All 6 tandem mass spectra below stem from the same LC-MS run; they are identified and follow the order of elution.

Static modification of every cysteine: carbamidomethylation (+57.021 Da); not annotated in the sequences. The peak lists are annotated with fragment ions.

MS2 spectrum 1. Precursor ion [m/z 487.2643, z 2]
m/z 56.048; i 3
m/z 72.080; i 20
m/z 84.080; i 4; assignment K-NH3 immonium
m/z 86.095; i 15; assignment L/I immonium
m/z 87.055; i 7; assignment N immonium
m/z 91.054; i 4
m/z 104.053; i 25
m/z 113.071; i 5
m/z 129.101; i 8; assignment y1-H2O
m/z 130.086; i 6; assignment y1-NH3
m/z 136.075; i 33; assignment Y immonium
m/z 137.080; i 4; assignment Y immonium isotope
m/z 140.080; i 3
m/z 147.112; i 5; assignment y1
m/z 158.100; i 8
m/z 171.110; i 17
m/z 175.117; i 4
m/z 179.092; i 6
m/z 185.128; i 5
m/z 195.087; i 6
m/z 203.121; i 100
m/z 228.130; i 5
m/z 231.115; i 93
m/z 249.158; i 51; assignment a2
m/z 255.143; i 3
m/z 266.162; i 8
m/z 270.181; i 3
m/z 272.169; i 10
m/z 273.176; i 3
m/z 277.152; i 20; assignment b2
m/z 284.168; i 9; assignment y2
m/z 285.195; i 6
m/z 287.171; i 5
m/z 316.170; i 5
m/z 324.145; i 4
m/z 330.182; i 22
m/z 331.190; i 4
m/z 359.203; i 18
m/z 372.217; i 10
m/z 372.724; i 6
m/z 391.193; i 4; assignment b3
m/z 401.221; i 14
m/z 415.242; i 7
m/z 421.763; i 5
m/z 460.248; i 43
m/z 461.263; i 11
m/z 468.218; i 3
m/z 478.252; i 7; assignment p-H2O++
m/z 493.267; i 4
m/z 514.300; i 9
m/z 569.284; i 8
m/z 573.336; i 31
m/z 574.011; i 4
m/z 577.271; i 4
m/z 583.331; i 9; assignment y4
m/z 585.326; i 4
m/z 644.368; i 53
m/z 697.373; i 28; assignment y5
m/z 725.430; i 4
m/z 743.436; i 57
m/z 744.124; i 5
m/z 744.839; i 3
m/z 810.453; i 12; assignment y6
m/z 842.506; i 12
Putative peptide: YINIWHK
Posterior probability: 0.95
PTMs: none; Cleavages seen: 5 of 6

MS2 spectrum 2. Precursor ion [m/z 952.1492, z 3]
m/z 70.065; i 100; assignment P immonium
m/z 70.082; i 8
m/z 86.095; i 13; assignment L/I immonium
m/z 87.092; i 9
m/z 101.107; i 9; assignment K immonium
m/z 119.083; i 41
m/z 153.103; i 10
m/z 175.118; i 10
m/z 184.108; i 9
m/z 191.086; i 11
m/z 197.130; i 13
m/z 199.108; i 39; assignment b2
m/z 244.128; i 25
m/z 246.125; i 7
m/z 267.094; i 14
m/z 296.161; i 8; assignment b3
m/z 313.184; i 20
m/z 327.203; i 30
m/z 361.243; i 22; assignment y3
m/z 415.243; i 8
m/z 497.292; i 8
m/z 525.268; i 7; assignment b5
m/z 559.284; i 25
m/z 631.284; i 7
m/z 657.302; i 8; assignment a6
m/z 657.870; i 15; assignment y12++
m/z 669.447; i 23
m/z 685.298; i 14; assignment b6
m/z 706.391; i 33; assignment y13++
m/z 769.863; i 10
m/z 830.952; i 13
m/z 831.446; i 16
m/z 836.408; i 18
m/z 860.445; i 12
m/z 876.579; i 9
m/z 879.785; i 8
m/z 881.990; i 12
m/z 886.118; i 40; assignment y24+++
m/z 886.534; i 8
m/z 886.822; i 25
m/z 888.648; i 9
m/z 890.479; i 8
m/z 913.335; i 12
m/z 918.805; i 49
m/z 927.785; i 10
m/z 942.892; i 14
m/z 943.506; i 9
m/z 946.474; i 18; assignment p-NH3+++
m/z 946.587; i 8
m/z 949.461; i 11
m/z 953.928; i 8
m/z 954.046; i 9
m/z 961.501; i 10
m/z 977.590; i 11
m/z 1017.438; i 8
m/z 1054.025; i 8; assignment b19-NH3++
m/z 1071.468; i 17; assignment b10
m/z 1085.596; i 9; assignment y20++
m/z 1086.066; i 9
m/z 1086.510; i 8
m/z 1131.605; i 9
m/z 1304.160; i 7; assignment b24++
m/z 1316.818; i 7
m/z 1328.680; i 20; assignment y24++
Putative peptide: TPPQTCPMASMIKPPTQTRPAAMITK
Posterior probability: 0.90
PTMs: only the fixed ones; Cleavages seen: 9 of 25

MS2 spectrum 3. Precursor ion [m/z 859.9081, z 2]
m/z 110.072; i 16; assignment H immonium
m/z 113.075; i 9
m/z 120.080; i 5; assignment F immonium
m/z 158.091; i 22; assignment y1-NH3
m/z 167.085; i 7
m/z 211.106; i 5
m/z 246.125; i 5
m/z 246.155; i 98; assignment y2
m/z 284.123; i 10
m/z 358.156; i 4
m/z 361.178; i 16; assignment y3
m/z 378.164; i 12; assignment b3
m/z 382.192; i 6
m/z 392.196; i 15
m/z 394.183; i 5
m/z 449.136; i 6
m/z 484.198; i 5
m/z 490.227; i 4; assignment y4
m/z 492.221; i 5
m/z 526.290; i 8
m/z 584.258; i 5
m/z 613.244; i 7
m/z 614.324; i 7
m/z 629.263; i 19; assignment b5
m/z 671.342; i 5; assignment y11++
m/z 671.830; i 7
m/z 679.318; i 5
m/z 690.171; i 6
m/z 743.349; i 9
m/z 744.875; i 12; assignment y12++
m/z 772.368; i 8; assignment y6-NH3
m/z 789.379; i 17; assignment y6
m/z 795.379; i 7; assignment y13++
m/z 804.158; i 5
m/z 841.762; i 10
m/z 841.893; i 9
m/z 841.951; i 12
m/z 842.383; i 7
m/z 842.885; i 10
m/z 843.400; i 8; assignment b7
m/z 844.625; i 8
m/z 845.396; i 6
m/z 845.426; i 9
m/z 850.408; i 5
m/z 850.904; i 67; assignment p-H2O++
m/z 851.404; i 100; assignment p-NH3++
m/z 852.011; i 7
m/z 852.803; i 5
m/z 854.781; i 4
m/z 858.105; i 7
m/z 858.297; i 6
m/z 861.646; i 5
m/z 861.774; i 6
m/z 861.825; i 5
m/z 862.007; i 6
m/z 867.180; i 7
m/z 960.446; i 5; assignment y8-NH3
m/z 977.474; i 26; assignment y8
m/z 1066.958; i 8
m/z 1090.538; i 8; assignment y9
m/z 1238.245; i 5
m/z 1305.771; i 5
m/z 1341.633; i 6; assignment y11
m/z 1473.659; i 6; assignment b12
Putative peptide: ETFNHLTSWLEDAR
Posterior probability: 0.99
PTMs: none; Cleavages seen: 10 of 13; Protein match: RAB2B, member RAS onco family (RAB2B, F7AWD2); Residues: 92-105; Organism: Equus caballus

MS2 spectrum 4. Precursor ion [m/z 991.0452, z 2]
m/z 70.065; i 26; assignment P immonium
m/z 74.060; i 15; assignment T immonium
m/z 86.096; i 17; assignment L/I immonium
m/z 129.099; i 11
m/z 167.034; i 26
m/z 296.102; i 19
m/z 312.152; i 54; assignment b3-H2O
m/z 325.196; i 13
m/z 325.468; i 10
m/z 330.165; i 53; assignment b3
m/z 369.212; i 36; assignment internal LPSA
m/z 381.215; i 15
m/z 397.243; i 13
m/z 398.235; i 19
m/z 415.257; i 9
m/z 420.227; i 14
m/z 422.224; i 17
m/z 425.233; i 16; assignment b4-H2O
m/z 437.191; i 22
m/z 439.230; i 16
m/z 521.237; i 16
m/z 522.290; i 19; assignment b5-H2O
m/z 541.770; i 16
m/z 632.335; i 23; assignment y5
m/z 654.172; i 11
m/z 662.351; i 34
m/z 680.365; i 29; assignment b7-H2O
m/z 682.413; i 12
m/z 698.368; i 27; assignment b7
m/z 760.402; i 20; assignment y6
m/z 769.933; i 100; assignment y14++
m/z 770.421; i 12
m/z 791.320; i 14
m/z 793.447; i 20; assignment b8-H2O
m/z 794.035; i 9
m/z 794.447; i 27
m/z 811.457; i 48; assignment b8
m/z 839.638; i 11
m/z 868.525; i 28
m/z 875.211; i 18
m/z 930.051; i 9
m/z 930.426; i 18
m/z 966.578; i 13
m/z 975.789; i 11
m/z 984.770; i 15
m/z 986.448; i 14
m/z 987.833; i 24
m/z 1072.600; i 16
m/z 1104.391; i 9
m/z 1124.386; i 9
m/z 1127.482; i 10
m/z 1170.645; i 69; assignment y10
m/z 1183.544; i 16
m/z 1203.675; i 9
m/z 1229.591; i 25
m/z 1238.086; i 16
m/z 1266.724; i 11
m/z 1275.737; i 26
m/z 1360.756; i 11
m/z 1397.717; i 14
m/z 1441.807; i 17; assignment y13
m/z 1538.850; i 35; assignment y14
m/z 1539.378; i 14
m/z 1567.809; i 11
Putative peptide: ELSLPSAIPTVLQLTDQR
Posterior probability: 0.90
PTMs: none; Cleavages seen: 7 of 17; Protein match: Family with sequence similarity 205 member A (LOC100064958, F7B2N0); Residues: 152-169; Organism: Equus caballus

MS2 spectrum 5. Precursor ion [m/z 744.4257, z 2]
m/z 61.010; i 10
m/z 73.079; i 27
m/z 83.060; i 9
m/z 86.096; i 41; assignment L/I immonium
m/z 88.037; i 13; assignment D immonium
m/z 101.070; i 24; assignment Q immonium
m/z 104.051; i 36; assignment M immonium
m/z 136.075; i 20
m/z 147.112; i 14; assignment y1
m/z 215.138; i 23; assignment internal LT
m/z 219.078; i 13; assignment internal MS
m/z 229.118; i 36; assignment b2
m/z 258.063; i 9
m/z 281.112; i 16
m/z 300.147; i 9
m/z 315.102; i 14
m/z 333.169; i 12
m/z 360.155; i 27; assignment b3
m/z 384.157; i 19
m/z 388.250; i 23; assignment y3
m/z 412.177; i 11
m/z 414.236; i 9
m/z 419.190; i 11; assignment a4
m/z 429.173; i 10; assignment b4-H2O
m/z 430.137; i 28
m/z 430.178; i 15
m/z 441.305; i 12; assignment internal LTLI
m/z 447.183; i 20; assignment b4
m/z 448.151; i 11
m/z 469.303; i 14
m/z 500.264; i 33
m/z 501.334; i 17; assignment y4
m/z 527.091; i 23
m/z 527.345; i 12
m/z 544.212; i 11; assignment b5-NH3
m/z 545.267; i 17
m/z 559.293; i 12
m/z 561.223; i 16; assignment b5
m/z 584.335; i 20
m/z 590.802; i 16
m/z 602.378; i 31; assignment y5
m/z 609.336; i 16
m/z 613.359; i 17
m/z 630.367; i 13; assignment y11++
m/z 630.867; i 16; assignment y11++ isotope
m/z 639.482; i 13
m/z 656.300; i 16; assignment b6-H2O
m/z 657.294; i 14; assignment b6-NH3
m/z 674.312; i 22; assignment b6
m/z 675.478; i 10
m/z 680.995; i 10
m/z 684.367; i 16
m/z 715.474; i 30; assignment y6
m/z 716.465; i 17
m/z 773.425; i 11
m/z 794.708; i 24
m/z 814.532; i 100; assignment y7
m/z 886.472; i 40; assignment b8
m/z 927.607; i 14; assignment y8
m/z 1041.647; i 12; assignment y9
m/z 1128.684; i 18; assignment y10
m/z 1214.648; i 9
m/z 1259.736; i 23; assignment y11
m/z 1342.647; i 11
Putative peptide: LDMSNIVLTLIQK
Posterior probability: 0.99
PTMs: none; Cleavages seen: 10 of 12; Protein match: A-kinase anchoring protein 4 (AKAP4, F6Y5Z4); Residues: 616-628; Organism: Equus caballus

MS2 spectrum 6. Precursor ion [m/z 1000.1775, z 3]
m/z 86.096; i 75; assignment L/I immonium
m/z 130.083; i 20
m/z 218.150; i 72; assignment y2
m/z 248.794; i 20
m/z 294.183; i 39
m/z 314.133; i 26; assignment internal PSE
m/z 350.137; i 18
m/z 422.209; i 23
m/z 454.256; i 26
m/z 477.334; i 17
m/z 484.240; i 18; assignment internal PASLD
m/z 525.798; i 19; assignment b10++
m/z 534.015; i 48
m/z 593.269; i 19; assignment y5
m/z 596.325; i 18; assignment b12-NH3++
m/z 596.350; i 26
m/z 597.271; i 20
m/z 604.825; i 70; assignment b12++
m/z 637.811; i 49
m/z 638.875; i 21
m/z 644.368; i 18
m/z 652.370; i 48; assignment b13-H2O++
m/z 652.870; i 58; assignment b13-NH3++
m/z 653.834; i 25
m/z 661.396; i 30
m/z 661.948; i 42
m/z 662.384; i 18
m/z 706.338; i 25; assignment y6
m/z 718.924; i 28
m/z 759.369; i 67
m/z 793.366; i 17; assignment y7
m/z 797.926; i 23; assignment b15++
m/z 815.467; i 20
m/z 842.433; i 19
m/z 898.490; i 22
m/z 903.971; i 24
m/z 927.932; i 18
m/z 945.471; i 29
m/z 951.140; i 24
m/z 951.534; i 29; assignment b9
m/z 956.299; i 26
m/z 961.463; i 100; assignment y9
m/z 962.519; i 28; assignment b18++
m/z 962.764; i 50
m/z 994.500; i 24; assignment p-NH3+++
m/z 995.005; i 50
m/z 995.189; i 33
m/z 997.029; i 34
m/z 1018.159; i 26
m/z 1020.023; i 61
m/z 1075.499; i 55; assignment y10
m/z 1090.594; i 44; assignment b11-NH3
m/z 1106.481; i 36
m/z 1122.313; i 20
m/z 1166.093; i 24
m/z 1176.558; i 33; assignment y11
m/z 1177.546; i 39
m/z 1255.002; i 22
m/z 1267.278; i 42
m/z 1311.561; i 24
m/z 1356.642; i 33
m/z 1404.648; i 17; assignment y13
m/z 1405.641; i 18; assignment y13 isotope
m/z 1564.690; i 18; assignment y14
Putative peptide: LGRPTLPSEVGTIICDITNPASLDEMAK
Posterior probability: 0.90
PTMs: only the fixed ones; Cleavages seen: 12 of 27; Protein match: Saccharopine dehydrogenase-like oxidoreductase (SCCPDH, F6VHF2); Residues: 198-225; Organism: Equus caballus

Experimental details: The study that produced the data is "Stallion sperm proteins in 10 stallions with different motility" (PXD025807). The sample was prepared from Equus caballus. The sample: material: spermatozoa; method: reversed-phase UHPLC, positive ESI, Q-TOF, auto MS/MS, label-free. Digestion protease: trypsin. The data were collected using CID fragmentation.